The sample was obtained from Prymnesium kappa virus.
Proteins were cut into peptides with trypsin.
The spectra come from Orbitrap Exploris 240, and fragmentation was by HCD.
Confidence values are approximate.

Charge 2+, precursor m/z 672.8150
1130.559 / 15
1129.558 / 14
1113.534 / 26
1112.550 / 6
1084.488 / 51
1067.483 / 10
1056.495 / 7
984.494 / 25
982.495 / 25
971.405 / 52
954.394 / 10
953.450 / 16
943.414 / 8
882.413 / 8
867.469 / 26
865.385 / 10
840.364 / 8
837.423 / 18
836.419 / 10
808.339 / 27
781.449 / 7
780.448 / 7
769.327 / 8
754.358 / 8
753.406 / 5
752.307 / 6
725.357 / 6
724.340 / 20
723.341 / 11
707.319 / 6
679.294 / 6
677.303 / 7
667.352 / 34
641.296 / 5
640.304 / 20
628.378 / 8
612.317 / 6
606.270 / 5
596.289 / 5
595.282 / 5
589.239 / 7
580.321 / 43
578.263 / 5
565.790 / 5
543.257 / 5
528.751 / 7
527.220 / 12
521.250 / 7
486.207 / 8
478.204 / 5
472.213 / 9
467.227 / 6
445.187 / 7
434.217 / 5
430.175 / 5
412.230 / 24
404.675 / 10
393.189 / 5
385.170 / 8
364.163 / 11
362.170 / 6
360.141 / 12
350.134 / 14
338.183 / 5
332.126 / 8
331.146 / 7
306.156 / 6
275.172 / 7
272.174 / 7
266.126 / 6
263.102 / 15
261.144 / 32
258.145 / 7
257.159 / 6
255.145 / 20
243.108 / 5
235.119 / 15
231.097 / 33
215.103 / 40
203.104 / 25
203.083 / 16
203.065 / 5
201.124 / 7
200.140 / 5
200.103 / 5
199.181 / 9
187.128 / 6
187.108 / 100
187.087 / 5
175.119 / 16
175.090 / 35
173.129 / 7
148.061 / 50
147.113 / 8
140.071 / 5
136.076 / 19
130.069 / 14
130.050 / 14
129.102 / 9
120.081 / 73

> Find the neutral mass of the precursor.
1343.615 Da. Working: subtract the proton mass 1.00728 from the m/z, then multiply by 2.

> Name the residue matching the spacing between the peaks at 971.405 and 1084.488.
Taking the difference yields 113.083, in agreement with leucine or isoleucine (L/I), residue mass 113.084.

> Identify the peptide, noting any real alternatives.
{"MAQNPHEYLIE": "confident"}

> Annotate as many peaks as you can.
130.05 = y_1-H2O | 136.08 = Imm-Y | 148.06 = y_1 | 175.09 = a_2 | 203.08 = b_2 | 261.14 = y_2 | 331.15 = b_3 | 364.16 = internal PHE | 404.68 = b_7 2+ | 430.18 = internal HEY | 445.19 = b_4 | 478.20 = internal NPHE | 486.21 = b_8 2+ | 543.26 = internal HEYL | 679.29 = b_6 | 808.34 = b_7 | 943.41 = a_8 | 971.41 = b_8 | 1056.50 = a_9 | 1084.49 = b_9